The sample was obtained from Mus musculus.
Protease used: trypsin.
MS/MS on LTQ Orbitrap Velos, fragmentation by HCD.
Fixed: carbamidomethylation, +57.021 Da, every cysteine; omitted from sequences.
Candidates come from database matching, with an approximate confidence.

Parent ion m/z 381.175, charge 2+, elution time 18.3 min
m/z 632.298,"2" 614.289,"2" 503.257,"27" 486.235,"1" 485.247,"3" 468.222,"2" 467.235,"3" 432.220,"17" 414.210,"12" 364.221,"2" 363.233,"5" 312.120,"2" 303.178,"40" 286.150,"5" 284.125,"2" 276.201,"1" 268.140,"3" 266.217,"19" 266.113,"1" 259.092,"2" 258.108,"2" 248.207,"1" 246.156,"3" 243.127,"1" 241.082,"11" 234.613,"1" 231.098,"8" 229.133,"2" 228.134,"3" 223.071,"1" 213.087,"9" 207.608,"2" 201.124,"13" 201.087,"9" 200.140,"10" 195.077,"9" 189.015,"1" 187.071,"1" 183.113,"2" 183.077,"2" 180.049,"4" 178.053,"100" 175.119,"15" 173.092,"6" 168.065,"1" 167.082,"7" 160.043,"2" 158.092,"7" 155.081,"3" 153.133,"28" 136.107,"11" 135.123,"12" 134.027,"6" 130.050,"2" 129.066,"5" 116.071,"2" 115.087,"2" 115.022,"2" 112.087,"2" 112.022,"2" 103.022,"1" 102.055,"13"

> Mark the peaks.
a_1 (102.055); immonium R-NH3 (112.087); y_1-NH3 (158.092); y_1 (175.119); y_4-H2O++ (207.608); a_2 (231.098); b_2-H2O (241.082); y_5-H2O++ (243.127); y_2 (246.156); internal-AEG (258.108); b_2 (259.092); y_3-NH3 (286.150); y_3 (303.178); b_3-H2O (312.120); y_4-H2O (414.210); y_4 (432.220); y_5-H2O (485.247); y_5-NH3 (486.235); y_5 (503.257); y_6-H2O (614.289); y_6 (632.298)

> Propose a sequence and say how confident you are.
EEAEGAR
Estimated confidence: 99%

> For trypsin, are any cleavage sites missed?
It has none.

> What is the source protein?
E3 ubiquitin-protein ligase TRIM35 (Trim35, Q8C006), residues 85 to 91; it is shared, with other genes numbering 1.

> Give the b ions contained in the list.
b2.